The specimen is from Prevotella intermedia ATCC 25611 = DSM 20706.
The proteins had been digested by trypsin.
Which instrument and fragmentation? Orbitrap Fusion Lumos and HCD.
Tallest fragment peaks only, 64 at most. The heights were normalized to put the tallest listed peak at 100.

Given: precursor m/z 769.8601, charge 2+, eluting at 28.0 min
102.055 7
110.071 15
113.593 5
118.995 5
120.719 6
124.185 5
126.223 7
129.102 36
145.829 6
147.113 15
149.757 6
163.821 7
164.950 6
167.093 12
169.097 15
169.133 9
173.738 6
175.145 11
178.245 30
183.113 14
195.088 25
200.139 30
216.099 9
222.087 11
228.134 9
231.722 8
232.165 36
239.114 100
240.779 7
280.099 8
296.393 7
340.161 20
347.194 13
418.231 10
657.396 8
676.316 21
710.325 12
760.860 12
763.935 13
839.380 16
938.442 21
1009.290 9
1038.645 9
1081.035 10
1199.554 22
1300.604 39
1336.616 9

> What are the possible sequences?
  THTNFVYEEVDGK (secure, 99%)

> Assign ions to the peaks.
imm(E): 102.055
imm(H): 110.071
y1-H2O: 129.102
y1: 147.113
internal TN: 216.099
b2: 239.114
b3: 340.161
y4: 418.231
y6: 676.316
y12-H2O++: 710.325
parent-H2O++: 760.860
y7: 839.380
y8: 938.442
y10: 1199.554
y11: 1300.604